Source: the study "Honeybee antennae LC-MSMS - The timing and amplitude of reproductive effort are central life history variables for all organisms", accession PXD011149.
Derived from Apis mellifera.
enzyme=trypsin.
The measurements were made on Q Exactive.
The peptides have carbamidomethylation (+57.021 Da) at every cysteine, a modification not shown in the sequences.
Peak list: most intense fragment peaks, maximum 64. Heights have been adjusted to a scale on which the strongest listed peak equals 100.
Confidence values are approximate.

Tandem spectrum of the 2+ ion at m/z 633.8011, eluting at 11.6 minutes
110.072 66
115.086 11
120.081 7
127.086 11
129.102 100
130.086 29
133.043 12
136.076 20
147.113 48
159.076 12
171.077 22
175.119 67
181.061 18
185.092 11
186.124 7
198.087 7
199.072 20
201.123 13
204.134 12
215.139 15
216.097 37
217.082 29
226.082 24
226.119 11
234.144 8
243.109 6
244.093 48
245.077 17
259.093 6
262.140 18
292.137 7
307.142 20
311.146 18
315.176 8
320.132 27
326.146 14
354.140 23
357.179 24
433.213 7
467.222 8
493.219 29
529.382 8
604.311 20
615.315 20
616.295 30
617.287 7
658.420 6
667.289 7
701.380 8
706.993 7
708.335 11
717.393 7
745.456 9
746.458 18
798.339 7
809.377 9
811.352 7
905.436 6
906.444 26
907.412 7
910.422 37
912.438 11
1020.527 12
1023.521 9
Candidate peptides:
#1 NEITTSTNVCK [99%]
Modifications: only the fixed ones | Molecular formula: C50H87N15O21S | Mass error: -3.6 ppm | Matched intensity: 34% | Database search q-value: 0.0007 | Species: Apis mellifera | Measured neutral mass: 1265.588 Da
Ion assignments: 129.102: y1-H2O, 244.093: b2, 147.113: y1, 910.422: y8, 216.097: a2, 130.086: y1-NH3, 357.179: b3, 226.082: b2-H2O, 307.142: y2, 133.043: imm C(cam), 708.335: y6, 809.377: y7, 1023.521: y9